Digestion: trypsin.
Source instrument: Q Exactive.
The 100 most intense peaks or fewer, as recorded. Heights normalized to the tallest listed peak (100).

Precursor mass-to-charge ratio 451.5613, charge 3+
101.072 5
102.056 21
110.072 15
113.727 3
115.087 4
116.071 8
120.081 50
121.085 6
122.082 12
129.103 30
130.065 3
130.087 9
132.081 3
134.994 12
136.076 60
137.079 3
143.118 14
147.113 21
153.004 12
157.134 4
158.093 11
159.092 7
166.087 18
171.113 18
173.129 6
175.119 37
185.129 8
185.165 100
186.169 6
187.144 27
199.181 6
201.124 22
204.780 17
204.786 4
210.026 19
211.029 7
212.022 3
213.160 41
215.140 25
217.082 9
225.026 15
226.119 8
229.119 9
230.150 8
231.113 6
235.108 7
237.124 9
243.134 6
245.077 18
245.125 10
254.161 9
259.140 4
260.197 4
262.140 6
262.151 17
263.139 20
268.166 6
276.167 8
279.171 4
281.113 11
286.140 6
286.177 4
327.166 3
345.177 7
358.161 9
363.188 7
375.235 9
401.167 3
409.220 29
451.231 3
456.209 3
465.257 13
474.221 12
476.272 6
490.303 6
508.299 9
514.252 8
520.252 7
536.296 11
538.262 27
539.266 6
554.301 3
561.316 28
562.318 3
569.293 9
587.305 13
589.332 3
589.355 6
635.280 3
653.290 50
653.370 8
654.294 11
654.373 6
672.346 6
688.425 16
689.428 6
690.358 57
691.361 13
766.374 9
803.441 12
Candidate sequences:
- TKDEILDEFSR	high
Formula: C58H93N15O22; Precursor error: +0.1 ppm; Bonds covered: 9 of 10; Residues whose order the peaks leave open: T1-K2
Explained peaks: imm. E = 102.06 | imm. F = 120.08 | imm. F isotope = 121.09 | y1-NH3 = 158.09 | y1 = 175.12 | b2 = 230.15 | y2-NH3 = 245.13 | y2 = 262.15 | b3-H2O = 327.17 | b3 = 345.18 | DEI internal = 358.16 | y3 = 409.22 | b4-H2O = 456.21 | b4 = 474.22 | y4-H2O = 520.25 | y4 = 538.26 | y4 isotope = 539.27 | b5-H2O = 569.29 | b5 = 587.31 | y5-H2O = 635.28 | y5 = 653.29 | y5 isotope = 654.29 | y6 = 766.37